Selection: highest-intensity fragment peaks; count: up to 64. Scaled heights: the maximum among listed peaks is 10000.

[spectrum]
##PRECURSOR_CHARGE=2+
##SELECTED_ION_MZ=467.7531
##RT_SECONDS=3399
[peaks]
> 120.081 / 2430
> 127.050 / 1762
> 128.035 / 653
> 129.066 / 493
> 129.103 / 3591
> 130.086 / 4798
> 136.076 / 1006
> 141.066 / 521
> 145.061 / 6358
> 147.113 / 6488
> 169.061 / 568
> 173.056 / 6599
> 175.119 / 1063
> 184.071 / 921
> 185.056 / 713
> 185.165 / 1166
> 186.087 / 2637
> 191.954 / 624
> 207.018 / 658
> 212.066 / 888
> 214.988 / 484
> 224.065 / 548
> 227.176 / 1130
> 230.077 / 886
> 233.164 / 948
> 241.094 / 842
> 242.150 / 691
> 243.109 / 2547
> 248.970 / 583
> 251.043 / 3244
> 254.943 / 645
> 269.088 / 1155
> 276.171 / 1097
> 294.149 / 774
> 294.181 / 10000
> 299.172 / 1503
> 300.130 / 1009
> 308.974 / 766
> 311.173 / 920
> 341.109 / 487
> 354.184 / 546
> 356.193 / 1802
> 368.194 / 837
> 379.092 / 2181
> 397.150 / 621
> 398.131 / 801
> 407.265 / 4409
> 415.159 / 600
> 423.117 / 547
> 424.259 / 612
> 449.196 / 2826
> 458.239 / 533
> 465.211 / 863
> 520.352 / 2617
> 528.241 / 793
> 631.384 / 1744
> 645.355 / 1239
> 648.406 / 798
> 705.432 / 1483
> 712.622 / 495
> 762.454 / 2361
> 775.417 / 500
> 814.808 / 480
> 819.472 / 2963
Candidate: N[Deamidated]GGGQILFK, 99%
Modified residues: deamidation on N1 | Calculated mass: 933.4920 Da | Precursor mass error: -0.4 ppm | Bond coverage: 8 of 8
What each peak is: 147.113 (y1) | 294.181 (y2) | 407.265 (y3) | 520.352 (y4) | 648.406 (y5) | 705.432 (y6) | 762.454 (y7) | 819.472 (y8) | 173.056 (b2) | 230.077 (b3) | 415.159 (b5) | 528.241 (b6) | 129.103 (y1-18) | 130.086 (y1-17) | 276.171 (y2-18) | 631.384 (y5-17) | 212.066 (b3-18) | 269.088 (b4-18) | 397.150 (b5-18) | 398.131 (b5-17) | 145.061 (a2) | 186.087 (int. GQ) | 227.176 (int. IL) | 242.150 (int. QI) | 243.109 (int. GGQ) | 299.172 (int. GQI) | 300.130 (int. GGGQ) | 356.193 (int. GGQI) | 120.081 (imm(F))

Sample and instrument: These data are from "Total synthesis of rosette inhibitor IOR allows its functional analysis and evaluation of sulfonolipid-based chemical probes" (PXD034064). The proteins were cleaved with trypsin.